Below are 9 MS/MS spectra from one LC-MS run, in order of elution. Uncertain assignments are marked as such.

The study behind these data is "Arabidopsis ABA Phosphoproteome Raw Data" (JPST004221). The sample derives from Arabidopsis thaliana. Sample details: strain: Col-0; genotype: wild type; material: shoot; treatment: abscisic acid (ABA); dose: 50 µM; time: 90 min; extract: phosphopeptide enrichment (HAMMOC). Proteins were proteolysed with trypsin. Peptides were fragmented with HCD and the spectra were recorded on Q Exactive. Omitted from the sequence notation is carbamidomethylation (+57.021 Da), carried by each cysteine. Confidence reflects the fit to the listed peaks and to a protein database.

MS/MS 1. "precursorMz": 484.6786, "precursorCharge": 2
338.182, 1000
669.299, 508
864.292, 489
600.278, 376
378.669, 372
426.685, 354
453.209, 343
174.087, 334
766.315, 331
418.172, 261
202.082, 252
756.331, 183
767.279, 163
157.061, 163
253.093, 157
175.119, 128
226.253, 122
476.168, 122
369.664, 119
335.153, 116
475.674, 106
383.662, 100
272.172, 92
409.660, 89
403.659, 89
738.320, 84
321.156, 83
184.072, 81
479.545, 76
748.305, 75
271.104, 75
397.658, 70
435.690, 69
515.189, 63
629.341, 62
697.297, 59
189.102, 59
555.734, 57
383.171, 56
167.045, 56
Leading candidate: NSS[Phospho]FDYR, probability 98%
Interpreted peaks: {"a2": 174.09, "y1": 175.12, "b2-H2O": 184.07, "b2": 202.08, "b3-H3PO4": 271.10, "y2-NH3": 321.16, "y5-H3PO4²⁺": 335.15, "y2": 338.18, "y6-H3PO4²⁺": 378.67, "b4-H3PO4": 418.17, "p-H3PO4²⁺": 435.69, "y3": 453.21, "p-H2O²⁺": 475.67, "p-NH3²⁺": 476.17, "y4": 600.28, "y5-H3PO4": 669.30, "y6-H3PO4": 756.33, "y5": 767.28}

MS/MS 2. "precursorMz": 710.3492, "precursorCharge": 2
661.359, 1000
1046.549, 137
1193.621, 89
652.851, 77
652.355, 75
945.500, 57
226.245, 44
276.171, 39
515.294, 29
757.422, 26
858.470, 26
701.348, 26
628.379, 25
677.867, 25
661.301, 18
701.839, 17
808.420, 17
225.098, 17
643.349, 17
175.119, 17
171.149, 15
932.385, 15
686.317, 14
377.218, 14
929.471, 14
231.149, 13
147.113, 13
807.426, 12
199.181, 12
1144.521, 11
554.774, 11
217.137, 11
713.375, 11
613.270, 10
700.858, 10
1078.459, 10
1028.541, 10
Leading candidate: KFTSTEIS[Phospho]AISR, probability 55%; or KFTSTEISAIS[Phospho]R, probability 45%
Interpreted peaks, taking the likeliest candidate: {"y1": 175.12, "b2": 276.17, "b3": 377.22, "y5-H3PO4": 515.29, "y5": 613.27, "y6-H3PO4": 628.38, "p-H3PO4²⁺": 661.36, "p-H2O²⁺": 701.35, "p-NH3²⁺": 701.84, "y7-H3PO4": 757.42, "b7": 807.43, "y8-H3PO4": 858.47, "y9-H3PO4": 945.50, "y10-H3PO4": 1046.55, "y10": 1144.52, "y11-H3PO4": 1193.62}

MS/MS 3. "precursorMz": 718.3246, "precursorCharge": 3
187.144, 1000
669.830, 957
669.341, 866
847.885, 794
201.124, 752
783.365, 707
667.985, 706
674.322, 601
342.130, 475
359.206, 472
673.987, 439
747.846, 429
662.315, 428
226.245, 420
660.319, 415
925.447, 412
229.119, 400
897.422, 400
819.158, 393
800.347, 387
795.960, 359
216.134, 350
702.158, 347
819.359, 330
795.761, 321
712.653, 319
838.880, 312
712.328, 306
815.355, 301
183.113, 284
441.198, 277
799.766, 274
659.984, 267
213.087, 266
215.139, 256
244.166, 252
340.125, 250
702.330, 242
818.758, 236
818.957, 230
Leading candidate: ETEVEAAEIST[Phospho]PERTDAPK, probability 45%; or ETEVEAAEIS[Phospho]TPERTDAPK, probability 35%; or ETEVEAAEISTPERT[Phospho]DAPK, probability 10%
Interpreted peaks, taking the likeliest candidate: {"b2-H2O": 213.09, "y2": 244.17, "b3-H2O": 342.13, "b4-H2O": 441.20, "y12²⁺": 712.33, "p-NH3³⁺": 712.65, "y13²⁺": 747.85, "y14²⁺": 783.37, "y15-H2O²⁺": 838.88, "y15²⁺": 847.89, "y16²⁺": 897.42}

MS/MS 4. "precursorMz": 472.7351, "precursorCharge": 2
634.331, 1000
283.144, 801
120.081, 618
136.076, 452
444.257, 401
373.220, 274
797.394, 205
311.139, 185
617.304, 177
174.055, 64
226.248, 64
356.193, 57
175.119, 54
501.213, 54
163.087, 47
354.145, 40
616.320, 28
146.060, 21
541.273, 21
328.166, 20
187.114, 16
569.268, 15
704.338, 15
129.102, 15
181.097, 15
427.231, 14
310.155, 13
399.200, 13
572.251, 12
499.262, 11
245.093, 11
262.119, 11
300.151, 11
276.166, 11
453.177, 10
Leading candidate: no peptide assigned

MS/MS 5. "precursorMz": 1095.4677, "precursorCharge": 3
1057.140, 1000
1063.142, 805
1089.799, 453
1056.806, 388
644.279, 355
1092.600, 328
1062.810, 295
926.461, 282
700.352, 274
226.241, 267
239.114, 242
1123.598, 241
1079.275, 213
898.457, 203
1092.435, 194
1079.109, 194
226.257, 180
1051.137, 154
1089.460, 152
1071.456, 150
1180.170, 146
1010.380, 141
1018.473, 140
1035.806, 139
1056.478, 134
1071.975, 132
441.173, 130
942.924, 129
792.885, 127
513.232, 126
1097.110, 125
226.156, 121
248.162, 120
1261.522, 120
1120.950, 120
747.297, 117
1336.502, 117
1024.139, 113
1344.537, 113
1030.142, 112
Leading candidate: HTSNGFPSSS[Phospho]PSS[Phospho]PAVM[Oxidation]EGQPKPTPPEETK, probability 30%; or HTSNGFPSS[Phospho]S[Phospho]PSSPAVM[Oxidation]EGQPKPTPPEETK, probability 10%; or HTSNGFPS[Phospho]SS[Phospho]PSSPAVM[Oxidation]EGQPKPTPPEETK, probability 10%; or HTSNGFPS[Phospho]SSPSS[Phospho]PAVM[Oxidation]EGQPKPTPPEETK, probability 10%; or another sequence or form, probability 40%
Interpreted peaks, taking the likeliest candidate: {"b2": 239.11, "y2": 248.16, "b6": 644.28, "y6": 700.35, "y14²⁺": 792.89, "y8": 898.46, "y17²⁺": 926.46, "p-H3PO4³⁺": 1062.81, "p-H3PO4³⁺+i": 1063.14, "p-H2O³⁺": 1089.46, "p-NH3³⁺": 1089.80, "y10": 1123.60}

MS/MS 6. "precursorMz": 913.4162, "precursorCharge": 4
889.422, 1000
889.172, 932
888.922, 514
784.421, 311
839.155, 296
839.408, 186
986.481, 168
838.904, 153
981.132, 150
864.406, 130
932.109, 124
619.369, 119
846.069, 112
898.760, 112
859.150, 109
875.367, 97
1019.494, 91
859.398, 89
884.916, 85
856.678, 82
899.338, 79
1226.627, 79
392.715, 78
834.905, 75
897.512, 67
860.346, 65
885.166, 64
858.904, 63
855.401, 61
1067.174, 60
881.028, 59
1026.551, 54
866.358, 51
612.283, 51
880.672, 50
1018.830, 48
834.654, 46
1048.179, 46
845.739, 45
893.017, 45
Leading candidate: MS[Phospho]PGGSIFTSAPNQSHPPGSASDKGESGPGEPPHLR, probability 30%; or MSPGGS[Phospho]IFTSAPNQSHPPGSASDKGESGPGEPPHLR, probability 10%; or MSPGGSIFTS[Phospho]APNQSHPPGSASDKGESGPGEPPHLR, probability 10%; or MSPGGSIFTSAPNQS[Phospho]HPPGSASDKGESGPGEPPHLR, probability 5%; or another sequence or form, probability 45%
Interpreted peaks, taking the likeliest candidate: {"b7-H3PO4": 612.28, "y5": 619.37, "y34⁴⁺": 838.90, "y34⁴⁺+i": 839.16, "y34⁴⁺+2i": 839.41, "y25³⁺": 845.74, "y25³⁺+i": 846.07, "p-H3PO4⁴⁺": 888.92, "p-H3PO4⁴⁺+i": 889.17, "y18²⁺": 889.42, "y28³⁺": 932.11, "y29³⁺": 981.13, "y20²⁺": 986.48, "y30³⁺": 1018.83}

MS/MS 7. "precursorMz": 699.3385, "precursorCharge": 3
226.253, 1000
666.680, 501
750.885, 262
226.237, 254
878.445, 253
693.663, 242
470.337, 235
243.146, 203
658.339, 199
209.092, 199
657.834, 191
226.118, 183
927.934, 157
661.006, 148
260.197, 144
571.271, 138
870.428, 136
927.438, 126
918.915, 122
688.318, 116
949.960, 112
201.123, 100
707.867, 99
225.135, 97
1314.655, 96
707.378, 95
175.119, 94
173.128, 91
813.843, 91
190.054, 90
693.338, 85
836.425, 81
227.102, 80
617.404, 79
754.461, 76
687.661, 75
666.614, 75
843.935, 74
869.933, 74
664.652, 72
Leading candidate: NKS[Phospho]SVSVGGMNNSHFPILK, probability 85%; or NKSS[Phospho]VSVGGMNNSHFPILK, probability 15%
Interpreted peaks, taking the likeliest candidate: {"b2-H2O": 225.14, "b2-NH3": 226.12, "b2": 243.15, "y2": 260.20, "y4": 470.34, "y5": 617.40, "y12²⁺": 657.83, "y12²⁺+i": 658.34, "p-H3PO4³⁺": 666.68, "p-H2O³⁺": 693.34, "p-NH3³⁺": 693.66, "y13²⁺": 707.38, "y14²⁺": 750.89, "y6": 754.46, "b15²⁺": 813.84, "y16²⁺": 843.94, "b17-H3PO4²⁺": 869.93, "b17-H3PO4²⁺+i": 870.43, "y17-H3PO4²⁺": 878.45, "b17²⁺": 918.92, "y17²⁺": 927.44, "y17²⁺+i": 927.93, "y12": 1314.66}

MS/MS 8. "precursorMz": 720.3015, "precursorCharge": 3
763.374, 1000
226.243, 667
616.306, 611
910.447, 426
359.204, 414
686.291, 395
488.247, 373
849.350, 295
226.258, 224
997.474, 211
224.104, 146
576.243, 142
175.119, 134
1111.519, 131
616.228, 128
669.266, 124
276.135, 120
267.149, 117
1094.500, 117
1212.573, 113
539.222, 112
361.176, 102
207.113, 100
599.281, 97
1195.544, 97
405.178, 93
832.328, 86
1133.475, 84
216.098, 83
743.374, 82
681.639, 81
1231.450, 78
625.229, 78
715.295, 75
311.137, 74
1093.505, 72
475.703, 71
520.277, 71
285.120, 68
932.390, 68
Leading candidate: S[Phospho]PGSGGNFYTNSFFQEPSR, probability 85%; or SPGS[Phospho]GGNFYTNSFFQEPSR, probability 10%
Interpreted peaks, taking the likeliest candidate: {"y1": 175.12, "int. TN": 216.10, "b3-H3PO4": 224.10, "int. FQ": 276.14, "b4-H3PO4": 311.14, "y3": 359.20, "int. FQE": 405.18, "y4": 488.25, "b7-H3PO4": 539.22, "y5-NH3": 599.28, "y5": 616.31, "b8-H3PO4": 686.29, "y6": 763.37, "b9-H3PO4": 849.35, "y7": 910.45, "y8": 997.47, "y9-H2O": 1093.51, "y9-NH3": 1094.50, "y9": 1111.52, "y10-NH3": 1195.54, "y10": 1212.57, "b12-H2O": 1231.45}

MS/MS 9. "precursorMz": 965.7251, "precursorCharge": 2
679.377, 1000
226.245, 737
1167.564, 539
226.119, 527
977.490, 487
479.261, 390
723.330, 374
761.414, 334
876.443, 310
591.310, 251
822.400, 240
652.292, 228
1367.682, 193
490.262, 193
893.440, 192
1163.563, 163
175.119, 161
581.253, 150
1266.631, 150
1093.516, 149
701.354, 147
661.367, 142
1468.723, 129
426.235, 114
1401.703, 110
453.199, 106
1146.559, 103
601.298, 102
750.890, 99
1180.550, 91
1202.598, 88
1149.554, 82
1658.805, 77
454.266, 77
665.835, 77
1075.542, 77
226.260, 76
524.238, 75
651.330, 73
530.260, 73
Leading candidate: not identified